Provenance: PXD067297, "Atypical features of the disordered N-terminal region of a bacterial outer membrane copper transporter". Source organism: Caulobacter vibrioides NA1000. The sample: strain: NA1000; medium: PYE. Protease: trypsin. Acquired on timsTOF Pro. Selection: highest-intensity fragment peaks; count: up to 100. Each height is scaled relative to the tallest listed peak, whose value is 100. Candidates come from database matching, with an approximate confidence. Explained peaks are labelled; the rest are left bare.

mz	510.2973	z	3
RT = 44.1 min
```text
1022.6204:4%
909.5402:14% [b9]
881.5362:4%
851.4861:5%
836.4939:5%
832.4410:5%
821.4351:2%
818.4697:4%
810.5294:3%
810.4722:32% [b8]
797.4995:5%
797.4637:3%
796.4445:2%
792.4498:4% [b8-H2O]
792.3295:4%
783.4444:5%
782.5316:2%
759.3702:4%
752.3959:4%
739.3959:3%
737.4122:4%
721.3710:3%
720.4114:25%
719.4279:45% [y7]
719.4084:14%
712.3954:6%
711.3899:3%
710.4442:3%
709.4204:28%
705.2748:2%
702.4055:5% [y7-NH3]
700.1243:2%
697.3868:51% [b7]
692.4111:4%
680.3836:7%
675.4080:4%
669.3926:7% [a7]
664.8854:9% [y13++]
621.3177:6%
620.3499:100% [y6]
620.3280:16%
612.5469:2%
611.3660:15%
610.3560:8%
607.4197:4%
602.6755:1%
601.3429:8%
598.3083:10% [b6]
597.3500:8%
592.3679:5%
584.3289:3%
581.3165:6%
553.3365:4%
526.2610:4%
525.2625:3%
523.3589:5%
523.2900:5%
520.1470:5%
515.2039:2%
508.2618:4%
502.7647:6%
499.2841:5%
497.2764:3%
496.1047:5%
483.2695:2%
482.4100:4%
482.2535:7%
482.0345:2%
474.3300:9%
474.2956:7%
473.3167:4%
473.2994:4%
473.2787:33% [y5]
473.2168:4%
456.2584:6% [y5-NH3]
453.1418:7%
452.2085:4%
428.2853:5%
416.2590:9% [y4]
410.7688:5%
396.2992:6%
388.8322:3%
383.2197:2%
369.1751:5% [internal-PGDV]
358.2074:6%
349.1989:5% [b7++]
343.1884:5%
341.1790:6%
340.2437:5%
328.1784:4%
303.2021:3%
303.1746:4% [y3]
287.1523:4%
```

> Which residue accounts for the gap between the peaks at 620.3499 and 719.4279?
The difference is 99.0780, which corresponds to valine (V), residue mass 99.0684.

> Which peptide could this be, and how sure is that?
TVKPGDVLVFGLAGR [confident, 99%]